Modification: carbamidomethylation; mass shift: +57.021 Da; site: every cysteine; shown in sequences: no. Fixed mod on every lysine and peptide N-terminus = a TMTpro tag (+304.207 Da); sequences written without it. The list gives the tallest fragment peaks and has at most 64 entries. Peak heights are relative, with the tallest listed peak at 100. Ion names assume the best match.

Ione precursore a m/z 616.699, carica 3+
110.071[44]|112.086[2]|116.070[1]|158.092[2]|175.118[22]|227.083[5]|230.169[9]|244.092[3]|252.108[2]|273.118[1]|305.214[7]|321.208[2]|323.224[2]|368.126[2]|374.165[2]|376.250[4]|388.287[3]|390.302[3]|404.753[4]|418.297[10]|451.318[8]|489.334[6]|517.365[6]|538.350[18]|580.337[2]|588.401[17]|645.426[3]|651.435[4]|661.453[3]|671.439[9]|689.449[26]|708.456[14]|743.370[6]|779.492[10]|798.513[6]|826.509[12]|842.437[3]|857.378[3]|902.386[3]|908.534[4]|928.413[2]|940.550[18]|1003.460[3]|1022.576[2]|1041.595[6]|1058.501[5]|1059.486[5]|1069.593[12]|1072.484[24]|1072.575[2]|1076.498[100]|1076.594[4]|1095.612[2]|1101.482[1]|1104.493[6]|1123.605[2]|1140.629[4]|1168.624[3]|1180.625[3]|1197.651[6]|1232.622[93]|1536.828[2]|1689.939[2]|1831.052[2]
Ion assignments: {"451.318": "y1 +K", "538.350": "y2 +S", "651.435": "y3 +L", "708.456": "y4 +G", "779.492": "y5 +A", "908.534": "y6 +E", "1022.576": "y7 +N", "418.297": "b1 +L", "517.365": "b2 +V", "588.401": "b3 +A", "689.449": "b4 +T", "826.509": "b5 +H", "940.550": "b6 +N", "1069.593": "b7 +E", "1140.629": "b8 +A", "1197.651": "b9 +G", "671.439": "b4-H2O", "404.753": "b5-H2O²⁺", "1123.605": "b8-NH3", "1180.625": "b9-NH3", "390.302": "a1", "661.453": "a4", "798.513": "a5", "1041.595": "a7", "110.071": "immonium H", "305.214": "cleaved tag"}
Putative peptide: LVATHNEAGLSK
Probability correct: 99%
Monoisotopic mass: 1847.0762 Da
Measured neutral mass: 1847.075 Da

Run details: The sample was digested using trypsin. Instrument: Orbitrap Exploris 480. Note that fragments of known charge are reported as if singly charged.